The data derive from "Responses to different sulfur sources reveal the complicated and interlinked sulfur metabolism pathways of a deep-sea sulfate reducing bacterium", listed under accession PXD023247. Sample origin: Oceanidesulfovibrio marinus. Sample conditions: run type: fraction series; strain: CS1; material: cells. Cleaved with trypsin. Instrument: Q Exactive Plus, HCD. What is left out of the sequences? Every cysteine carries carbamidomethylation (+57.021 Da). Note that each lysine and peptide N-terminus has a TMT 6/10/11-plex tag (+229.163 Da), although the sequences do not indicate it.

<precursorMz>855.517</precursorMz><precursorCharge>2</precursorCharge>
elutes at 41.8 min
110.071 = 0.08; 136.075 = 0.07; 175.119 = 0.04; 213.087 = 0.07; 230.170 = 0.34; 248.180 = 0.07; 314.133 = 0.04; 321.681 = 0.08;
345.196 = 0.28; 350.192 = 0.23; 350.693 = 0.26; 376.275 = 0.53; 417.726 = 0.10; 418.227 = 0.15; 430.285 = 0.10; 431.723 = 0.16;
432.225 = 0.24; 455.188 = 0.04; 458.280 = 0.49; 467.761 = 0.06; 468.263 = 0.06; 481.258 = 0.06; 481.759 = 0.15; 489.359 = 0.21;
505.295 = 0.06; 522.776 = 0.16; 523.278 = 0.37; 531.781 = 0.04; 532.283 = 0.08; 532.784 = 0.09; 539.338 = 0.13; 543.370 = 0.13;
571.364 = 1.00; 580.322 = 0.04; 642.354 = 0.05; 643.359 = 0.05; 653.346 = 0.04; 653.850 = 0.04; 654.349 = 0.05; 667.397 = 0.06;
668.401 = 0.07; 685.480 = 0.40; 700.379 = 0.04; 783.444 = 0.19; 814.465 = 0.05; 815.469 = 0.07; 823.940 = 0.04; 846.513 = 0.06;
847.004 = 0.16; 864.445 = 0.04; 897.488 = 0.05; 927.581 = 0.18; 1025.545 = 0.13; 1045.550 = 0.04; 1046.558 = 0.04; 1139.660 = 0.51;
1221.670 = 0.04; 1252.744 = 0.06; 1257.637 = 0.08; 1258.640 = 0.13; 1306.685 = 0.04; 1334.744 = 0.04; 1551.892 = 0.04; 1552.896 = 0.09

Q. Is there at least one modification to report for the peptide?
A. None.

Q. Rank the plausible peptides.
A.
- DLLPDNQPVLK (very high, 99%)

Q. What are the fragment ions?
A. 213.087 = int PD | 230.170 = cleaved tag | 345.196 = b1 | 376.275 = y1 | 430.285 = a2 | 455.188 = int PDNQ | 458.280 = b2 | 489.359 = y2 | 543.370 = a3 | 571.364 = b3 | 685.480 = y4 | 783.444 = b5 | 846.513 = parent-H2O 2+ | 847.004 = parent-NH3 2+ | 897.488 = b6 | 927.581 = y6 | 1025.545 = b7 | 1139.660 = y8 | 1221.670 = b9 | 1252.744 = y9 | 1334.744 = b10
Looks chimeric with: GFAHGYVTLEPDTEFQYK [z=3] - 505.295 = b3 | 539.338 = y2 | 642.354 = b4 | 667.397 = y3 | 814.465 = y4